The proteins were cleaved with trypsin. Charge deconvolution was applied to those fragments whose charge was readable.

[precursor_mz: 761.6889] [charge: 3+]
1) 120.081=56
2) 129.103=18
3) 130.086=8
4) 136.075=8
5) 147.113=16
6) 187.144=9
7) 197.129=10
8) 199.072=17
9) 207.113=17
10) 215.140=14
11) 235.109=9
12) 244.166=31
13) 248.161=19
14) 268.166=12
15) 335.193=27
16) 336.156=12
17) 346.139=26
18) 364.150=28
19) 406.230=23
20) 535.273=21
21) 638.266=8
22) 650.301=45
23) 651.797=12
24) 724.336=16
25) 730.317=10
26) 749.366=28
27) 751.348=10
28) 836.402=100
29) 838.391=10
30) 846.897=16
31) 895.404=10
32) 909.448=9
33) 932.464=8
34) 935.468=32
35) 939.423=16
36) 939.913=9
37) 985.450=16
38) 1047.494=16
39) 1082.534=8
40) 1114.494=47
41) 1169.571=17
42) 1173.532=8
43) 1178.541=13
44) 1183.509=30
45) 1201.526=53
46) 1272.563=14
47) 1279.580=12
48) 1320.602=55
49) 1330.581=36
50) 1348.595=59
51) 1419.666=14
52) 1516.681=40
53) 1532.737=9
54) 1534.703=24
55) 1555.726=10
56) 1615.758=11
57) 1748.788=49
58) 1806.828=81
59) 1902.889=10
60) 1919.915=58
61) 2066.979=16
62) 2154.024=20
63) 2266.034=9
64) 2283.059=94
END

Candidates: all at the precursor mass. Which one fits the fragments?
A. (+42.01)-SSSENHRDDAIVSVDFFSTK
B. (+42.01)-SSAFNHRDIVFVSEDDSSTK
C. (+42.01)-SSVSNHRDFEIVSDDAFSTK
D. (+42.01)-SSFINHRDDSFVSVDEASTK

D; (+42.01)-SSFINHRDDSFVSVDEASTK.

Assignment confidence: 99%
Ions assigned:
y1	147.113
y2	248.161
y3	335.193
y4	406.230
y5	535.273
y6	650.301
y7	749.366
y8	836.402
y9	935.468
y10	1082.534
y11	1169.571
y14	1555.726
y15²⁺	846.897
y16	1806.828
y17	1919.915
y18	2066.979
y19	2154.024
b3	364.150
b9	1114.494
b10	1201.526
b11	1348.595
b12²⁺	724.336
b13	1534.703
b15	1748.788
b16²⁺	939.423
y1-H2O	129.103
y1-NH3	130.086
y15-NH3²⁺	838.391
y16-NH3²⁺	895.404
y17-NH3	1902.889
b2-H2O	199.072
b3-H2O	346.139
b10-H2O	1183.509
b11-H2O	1330.581
b13-H2O	1516.681
b14-H2O	1615.758
a3	336.156
a10	1173.532
a11	1320.602
precursor	2283.059
SF-CO internal	207.113
SF internal	235.109
F immonium	120.081